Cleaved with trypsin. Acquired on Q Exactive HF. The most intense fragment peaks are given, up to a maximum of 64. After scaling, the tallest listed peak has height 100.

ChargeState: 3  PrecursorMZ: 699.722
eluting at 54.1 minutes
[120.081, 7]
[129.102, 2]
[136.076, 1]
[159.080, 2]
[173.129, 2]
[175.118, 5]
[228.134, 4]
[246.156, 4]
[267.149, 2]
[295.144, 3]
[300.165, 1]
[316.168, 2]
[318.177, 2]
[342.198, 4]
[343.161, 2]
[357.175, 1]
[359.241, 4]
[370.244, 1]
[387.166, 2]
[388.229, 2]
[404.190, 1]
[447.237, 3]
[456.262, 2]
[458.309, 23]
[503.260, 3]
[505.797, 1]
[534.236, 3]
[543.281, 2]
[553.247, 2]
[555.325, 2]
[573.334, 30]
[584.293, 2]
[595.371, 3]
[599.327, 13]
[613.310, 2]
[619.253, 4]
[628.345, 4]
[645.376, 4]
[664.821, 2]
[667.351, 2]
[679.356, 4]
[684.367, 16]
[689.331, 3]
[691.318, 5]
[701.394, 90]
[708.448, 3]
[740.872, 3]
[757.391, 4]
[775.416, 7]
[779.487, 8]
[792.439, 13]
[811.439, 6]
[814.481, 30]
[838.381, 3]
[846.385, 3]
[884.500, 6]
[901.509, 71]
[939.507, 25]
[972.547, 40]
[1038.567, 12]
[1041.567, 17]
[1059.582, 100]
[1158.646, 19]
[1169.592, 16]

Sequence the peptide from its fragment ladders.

The precursor sits at m/z 699.722 with charge 3+, so the neutral mass is 2096.144 Da.

y fragments, read from the C-terminus, starting with one water and one proton (19.018):
y1 175.118: +156.100 = R
y2 246.156: +71.038 = A
y3 359.241: +113.085 = L/I
y4 458.309: +99.068 = V
y5 573.334: +115.025 = D
y6 701.394: +128.060 = Q
y7 814.481: +113.087 = L/I
y8 901.509: +87.028 = S
y9 972.547: +71.038 = A
y10 1059.582: +87.035 = S
y11 1158.646: +99.064 = V
Between the last y ion and the whole peptide (MH+): 938.51 = a gap (residues unknown)

b series (read from the N-terminus; start 1.007, a proton):
b 370.244: +369.237 = a gap (residues unknown)
b 645.376: +275.132 = a gap that may be F + Q, or K + M(+15.99) (this step gives no order)
b 792.439: +147.063 = F
b 939.507: +147.068 = F
b 1038.567: +99.060 = V

So far the sequence reads <369.237><275.132>FFVSASLQDVLAR, with masses in place of the unread parts. Mass does not tell L from I, so L stands for either.

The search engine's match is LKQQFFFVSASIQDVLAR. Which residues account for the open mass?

369.237: LKQ, 369.238 by calculation
275.132: QF, 275.127 by calculation
The whole peptide comes to 2096.142 Da, against 2096.144 measured.

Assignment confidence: high, 99%
Labelled peaks:
| m/z | ion |
|---|---|
| 175.118 | y1 +R |
| 246.156 | y2 +A |
| 359.241 | y3 +L |
| 458.309 | y4 +V |
| 573.334 | y5 +D |
| 701.394 | y6 +Q |
| 814.481 | y7 +I |
| 901.509 | y8 +S |
| 972.547 | y9 +A |
| 1059.582 | y10 +S |
| 1158.646 | y11 +V |
| 370.244 | b3 +LKQ |
| 645.376 | b5 +QF |
| 792.439 | b6 +F |
| 939.507 | b7 +F |
| 1038.567 | b8 +V |
| 555.325 | y5-H2O |
| 684.367 | y6-NH3 |
| 342.198 | y6-H2O²⁺ |
| 1041.567 | y10-H2O |
| 628.345 | b5-NH3 |
| 775.416 | b6-NH3 |
| 267.149 | int. FF-CO |
| 295.144 | int. FF |
| 343.161 | int. QDV |
| 357.175 | int. IQD |
| 404.190 | int. QQF |
| 120.081 | imm. F |